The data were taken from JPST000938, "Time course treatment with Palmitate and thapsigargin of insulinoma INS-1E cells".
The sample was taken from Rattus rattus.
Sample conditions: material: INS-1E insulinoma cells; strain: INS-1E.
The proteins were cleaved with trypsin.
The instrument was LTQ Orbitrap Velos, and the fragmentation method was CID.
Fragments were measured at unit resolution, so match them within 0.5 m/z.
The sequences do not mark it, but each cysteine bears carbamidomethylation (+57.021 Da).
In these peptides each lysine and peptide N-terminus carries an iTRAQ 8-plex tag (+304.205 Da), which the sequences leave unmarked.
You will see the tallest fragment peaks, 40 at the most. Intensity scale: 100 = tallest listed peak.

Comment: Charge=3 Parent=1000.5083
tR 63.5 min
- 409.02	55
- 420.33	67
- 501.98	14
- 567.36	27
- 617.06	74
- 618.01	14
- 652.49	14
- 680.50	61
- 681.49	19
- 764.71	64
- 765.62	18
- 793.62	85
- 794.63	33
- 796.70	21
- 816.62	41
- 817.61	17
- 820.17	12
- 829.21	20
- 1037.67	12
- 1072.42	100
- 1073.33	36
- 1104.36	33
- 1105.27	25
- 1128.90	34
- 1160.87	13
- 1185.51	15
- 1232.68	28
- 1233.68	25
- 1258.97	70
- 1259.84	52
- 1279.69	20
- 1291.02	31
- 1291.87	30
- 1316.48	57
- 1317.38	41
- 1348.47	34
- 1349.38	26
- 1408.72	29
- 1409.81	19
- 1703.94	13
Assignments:
y6+	816.62
y6++	409.02
y8++	501.98
y10+	1232.68
y10++	617.06
y13++	796.70
y18++	1104.36
y19++	1160.87
y21++	1291.02
b1+	420.33
b2+	567.36
b3+	680.50
b4+	793.62
b6+	1037.67
b8+	1279.69
b9+	1408.72
y14-NH3+	1703.94
a3+	652.49
b3+ isotope	681.49
b4+ isotope	794.63
y6+ isotope	817.61
y10+ isotope	1233.68
b9+ isotope	1409.81
Putative peptide: DFLLPFLEEPM(+15.99)DTEADLQFRPR
Match confidence: fairly confident, 90%
Also possible: none close
Chemical formula: C129[13C]7H207N32[15N]O41S | Monoisotopic mass: 2998.5053 Da | Error: -0.7 ppm | Share of listed intensity explained: 54% | Observed mass: 2998.503 Da | Residues whose order the peaks leave open: P5-F6, L7-E8, P10-D12, T13-E14, A15-D16, L17-R22